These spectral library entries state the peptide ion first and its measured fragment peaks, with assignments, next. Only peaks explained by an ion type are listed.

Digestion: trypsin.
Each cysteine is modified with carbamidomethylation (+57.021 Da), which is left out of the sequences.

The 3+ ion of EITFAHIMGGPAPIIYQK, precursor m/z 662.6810
215.13 : 71 = a2
243.13 : 56 = b2
344.18 : 36 = b3
416.76 : 25 = y7++
438.23 : 45 = y3
439.21 : 31 = HIMG internal
457.22 : 25 = TFAH internal
463.23 : 35 = b8-H2O++
465.27 : 149 = y8++
522.30 : 25 = y10++
664.40 : 94 = y5
681.33 : 36 = b6-H2O
699.34 : 45 = b6
761.45 : 1000 = y6
794.42 : 118 = b7-H2O
812.42 : 30 = b7
832.49 : 91 = y7
929.54 : 150 = y8
982.46 : 33 = b9-H2O
1039.50 : 83 = b10-H2O
1043.58 : 27 = y10
1057.50 : 25 = b10
1225.62 : 29 = b12
1495.80 : 94 = y14
1642.87 : 102 = y15
1743.92 : 440 = y16
Conf.: very strong

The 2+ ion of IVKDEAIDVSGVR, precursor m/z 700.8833
331.20 : 12 = y3
341.25 : 18 = b3
373.17 : 12 = KDE internal
418.24 : 11 = y4
429.19 : 11 = DEAI internal
444.21 : 12 = KDEA internal
456.28 : 18 = b4
517.30 : 54 = y5
585.32 : 41 = b5
586.30 : 59 = y11-NH3++
615.31 : 17 = y6-NH3
632.33 : 111 = y6
644.34 : 53 = y12++
656.36 : 20 = b6
745.41 : 74 = y7
769.43 : 11 = b7
816.45 : 53 = y8
945.49 : 46 = y9
1060.53 : 52 = y10
1188.62 : 17 = y11
1400.76 : 1000 = precursor
Conf.: very strong

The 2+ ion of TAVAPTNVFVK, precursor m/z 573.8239
272.16 : 182 = b3
313.15 : 31 = PTN internal
325.18 : 32 = b4-H2O
343.19 : 71 = b4
393.25 : 39 = y3
412.22 : 47 = PTNV internal
492.32 : 15 = y4
559.28 : 54 = PTNVF internal
564.83 : 11 = precursor-H2O++
606.36 : 48 = y5
658.35 : 36 = PTNVFV internal
707.40 : 66 = y6
786.44 : 17 = y7-H2O
804.45 : 1000 = y7
857.48 : 29 = y8-H2O
875.49 : 478 = y8
974.56 : 163 = y9
Conf.: very strong

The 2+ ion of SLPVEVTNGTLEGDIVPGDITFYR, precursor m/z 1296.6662
338.17 : 39 = y2
397.24 : 54 = b4
508.27 : 82 = b5-H2O
586.30 : 175 = y4
607.34 : 101 = b6-H2O
625.35 : 139 = b6
682.37 : 37 = y5-NH3
699.38 : 312 = y5
708.39 : 44 = b7-H2O
726.39 : 29 = b7
814.40 : 41 = y6
822.43 : 100 = b8-H2O
823.40 : 42 = b8-NH3
840.45 : 30 = b8
880.44 : 26 = b9-NH3
897.46 : 34 = b9
968.48 : 1000 = y8
980.50 : 62 = b10-H2O
1067.55 : 149 = y9
1098.54 : 31 = y20++
1111.59 : 57 = b11
1288.15 : 32 = precursor-NH3++
2392.21 : 161 = y22
Conf.: very strong

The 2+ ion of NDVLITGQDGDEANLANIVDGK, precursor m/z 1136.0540
319.16 : 132 = y3
329.14 : 252 = b3
418.22 : 350 = y4
442.22 : 1000 = NIVD internal
442.23 : 195 = b4
527.31 : 121 = a5
531.30 : 79 = y5
555.31 : 582 = b5
645.36 : 294 = y6
656.35 : 418 = b6
695.37 : 104 = b7-H2O
713.38 : 184 = b7
716.39 : 511 = y7
829.47 : 384 = y8
915.44 : 159 = y18++
971.98 : 361 = y19++
1014.56 : 145 = y10
Conf.: very strong